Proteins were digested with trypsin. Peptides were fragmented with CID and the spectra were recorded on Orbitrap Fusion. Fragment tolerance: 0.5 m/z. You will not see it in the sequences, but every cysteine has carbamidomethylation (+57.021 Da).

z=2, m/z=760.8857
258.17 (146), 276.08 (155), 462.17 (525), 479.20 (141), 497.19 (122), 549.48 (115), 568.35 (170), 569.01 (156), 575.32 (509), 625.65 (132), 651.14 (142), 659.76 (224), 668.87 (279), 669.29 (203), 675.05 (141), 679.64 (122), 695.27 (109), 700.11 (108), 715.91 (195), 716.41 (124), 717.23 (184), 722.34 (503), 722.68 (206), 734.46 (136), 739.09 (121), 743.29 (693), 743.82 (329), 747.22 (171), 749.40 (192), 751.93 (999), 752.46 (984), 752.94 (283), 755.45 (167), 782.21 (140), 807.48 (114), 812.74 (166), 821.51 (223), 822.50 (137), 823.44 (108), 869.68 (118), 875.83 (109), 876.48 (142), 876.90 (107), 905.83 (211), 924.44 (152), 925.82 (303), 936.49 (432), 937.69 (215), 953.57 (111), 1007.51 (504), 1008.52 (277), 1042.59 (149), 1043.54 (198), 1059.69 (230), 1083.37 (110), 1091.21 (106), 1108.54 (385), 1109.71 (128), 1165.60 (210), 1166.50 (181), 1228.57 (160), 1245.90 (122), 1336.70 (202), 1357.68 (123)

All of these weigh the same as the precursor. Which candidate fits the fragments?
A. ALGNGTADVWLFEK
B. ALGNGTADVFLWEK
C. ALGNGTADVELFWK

Candidate B: ALGNGTADVFLWEK. Matched fragment ions of the b and y series: 11 for A, 14 for B and 9 for C.

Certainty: secure
Peak labels: 258.17 y_2-H2O, 276.08 y_2, 462.17 y_3, 497.19 b_6-NH3, 568.35 b_7-NH3, 575.32 y_4, 668.87 y_12++, 722.34 y_5, 751.93 precursor-H2O++, 821.51 y_6, 822.50 y_6 isotope, 936.49 y_7, 937.69 y_7 isotope, 1007.51 y_8, 1008.52 y_8 isotope, 1042.59 b_11-NH3, 1059.69 b_11, 1108.54 y_9, 1109.71 y_9 isotope, 1165.60 y_10, 1166.50 y_10 isotope, 1228.57 b_12-NH3, 1336.70 y_12, 1357.68 b_13-NH3